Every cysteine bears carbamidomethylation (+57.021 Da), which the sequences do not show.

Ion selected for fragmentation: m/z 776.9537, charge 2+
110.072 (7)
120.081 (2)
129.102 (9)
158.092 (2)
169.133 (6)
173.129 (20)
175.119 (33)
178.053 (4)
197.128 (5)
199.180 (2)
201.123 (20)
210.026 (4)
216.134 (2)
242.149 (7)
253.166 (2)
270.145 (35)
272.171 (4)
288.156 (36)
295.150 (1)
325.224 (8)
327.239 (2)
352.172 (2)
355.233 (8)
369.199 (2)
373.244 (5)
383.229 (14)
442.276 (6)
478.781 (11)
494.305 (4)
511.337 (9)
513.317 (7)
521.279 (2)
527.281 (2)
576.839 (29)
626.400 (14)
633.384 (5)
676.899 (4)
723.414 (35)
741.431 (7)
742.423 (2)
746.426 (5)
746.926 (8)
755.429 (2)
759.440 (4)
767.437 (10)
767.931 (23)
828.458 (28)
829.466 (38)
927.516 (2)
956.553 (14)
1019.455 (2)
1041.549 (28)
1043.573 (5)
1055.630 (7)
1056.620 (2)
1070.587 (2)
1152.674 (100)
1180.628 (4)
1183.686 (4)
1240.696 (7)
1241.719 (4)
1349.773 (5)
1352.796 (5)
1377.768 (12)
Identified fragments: 158.092 -> y1-17, 169.133 -> int(PV-28), 173.129 -> a2, 175.119 -> y1, 197.128 -> int(PV), 201.123 -> b2, 216.134 -> int(KS), 270.145 -> b3-18, 288.156 -> b3, 325.224 -> int(PVK), 383.229 -> b4-18, 442.276 -> y4, 478.781 -> y9^2, 513.317 -> y5, 527.281 -> int(PVKSD), 576.839 -> y11^2, 626.400 -> y6, 633.384 -> y12^2, 676.899 -> y13^2, 723.414 -> y7-18, 741.431 -> y7, 828.458 -> y8, 927.516 -> b9, 956.553 -> y9, 1055.630 -> y10, 1152.674 -> y11, 1352.796 -> y13
Top candidate: SISIPVKSDIAPVAR (secure)
Molecular formula: C69H121N19O21 | Theoretical neutral mass: 1551.8984 Da | Precursor mass error: -3.6 ppm | Cleavages seen: 11 of 14 | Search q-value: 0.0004 | Residues the ladder does not order: S1-I2, P12-A14

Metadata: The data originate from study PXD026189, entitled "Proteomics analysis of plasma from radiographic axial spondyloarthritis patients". The specimen is from Homo sapiens. Sample details: material: depleted plasma; treatment: adalimumab; clinical group: axial spondyloarthritis, responder. For digestion, trypsin was used. Note that the instrument was Q Exactive HF.